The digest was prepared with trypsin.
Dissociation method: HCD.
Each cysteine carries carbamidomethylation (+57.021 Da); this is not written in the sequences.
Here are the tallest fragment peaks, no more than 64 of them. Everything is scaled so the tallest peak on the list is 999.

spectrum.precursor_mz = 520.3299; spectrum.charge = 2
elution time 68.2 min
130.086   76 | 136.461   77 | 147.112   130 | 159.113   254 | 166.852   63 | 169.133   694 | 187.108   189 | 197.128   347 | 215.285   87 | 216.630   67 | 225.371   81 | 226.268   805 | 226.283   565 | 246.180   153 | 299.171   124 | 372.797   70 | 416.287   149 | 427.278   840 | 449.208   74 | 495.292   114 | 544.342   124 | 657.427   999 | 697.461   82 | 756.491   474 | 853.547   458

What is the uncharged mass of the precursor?
1038.645 Da; that is (m/z − 1.00728) times 2.

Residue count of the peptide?
10 amino acid residues.

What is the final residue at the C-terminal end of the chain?
The residue is lysine (K).

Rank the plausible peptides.
1. VSPVLQGLVK | near certain, 99%

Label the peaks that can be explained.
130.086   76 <y1-NH3> | 136.461   77 <?> | 147.112   130 <y1> | 159.113   254 <a2> | 166.852   63 <?> | 169.133   694 <PV-CO internal> | 187.108   189 <b2> | 197.128   347 <PV internal> | 215.285   87 <?> | 216.630   67 <?> | 225.371   81 <?> | 226.268   805 <?> | 226.283   565 <?> | 246.180   153 <y2> | 299.171   124 <LQG internal> | 372.797   70 <?> | 416.287   149 <y4> | 427.278   840 <y8++> | 449.208   74 <?> | 495.292   114 <PVLQG internal> | 544.342   124 <y5> | 657.427   999 <y6> | 697.461   82 <?> | 756.491   474 <y7> | 853.547   458 <y8>